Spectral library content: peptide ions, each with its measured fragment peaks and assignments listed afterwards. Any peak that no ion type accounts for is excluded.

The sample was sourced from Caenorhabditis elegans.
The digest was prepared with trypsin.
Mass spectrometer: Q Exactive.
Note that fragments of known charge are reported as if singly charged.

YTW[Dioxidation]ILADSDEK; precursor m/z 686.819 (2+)
mass 147.113 RelativeIntensity 21 ann y1, mass 159.090 RelativeIntensity 5 ann Imm-W, mass 237.123 RelativeIntensity 45 ann a2, mass 247.108 RelativeIntensity 22 ann b2-H2O, mass 258.144 RelativeIntensity 12 ann y2-H2O, mass 265.117 RelativeIntensity 25 ann b2, mass 276.155 RelativeIntensity 12 ann y2, mass 304.165 RelativeIntensity 15 ann internal-W[Dioxidation]I-CO,
mass 320.123 RelativeIntensity 14 ann internal-TW[Dioxidation], mass 332.161 RelativeIntensity 5 ann internal-W[Dioxidation]I, mass 465.176 RelativeIntensity 27 ann b3-H2O, mass 478.214 RelativeIntensity 39 ann y4, mass 483.188 RelativeIntensity 46 ann b3, mass 593.240 RelativeIntensity 25 ann y5, mass 664.277 RelativeIntensity 60 ann y6, mass 777.362 RelativeIntensity 100 ann y7,
mass 890.445 RelativeIntensity 51 ann y8, mass 1090.497 RelativeIntensity 7 ann y9-H2O, mass 1091.489 RelativeIntensity 12 ann y9-NH3, mass 1209.569 RelativeIntensity 19 ann y10
Estimated confidence: fairly high, 90%

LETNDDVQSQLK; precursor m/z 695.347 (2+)
mass 147.113 RelativeIntensity 21 ann y1, mass 215.139 RelativeIntensity 100 ann a2, mass 243.134 RelativeIntensity 51 ann b2, mass 260.197 RelativeIntensity 10 ann y2, mass 458.261 RelativeIntensity 46 ann y4-NH3, mass 475.286 RelativeIntensity 15 ann y4, mass 603.336 RelativeIntensity 65 ann y5, mass 686.843 RelativeIntensity 45 ann prec-NH3^2,
mass 702.411 RelativeIntensity 25 ann y6, mass 817.440 RelativeIntensity 18 ann y7, mass 915.433 RelativeIntensity 63 ann y8-NH3, mass 932.463 RelativeIntensity 44 ann y8, mass 1046.506 RelativeIntensity 51 ann y9, mass 1147.559 RelativeIntensity 59 ann y10
Estimated confidence: high, 99%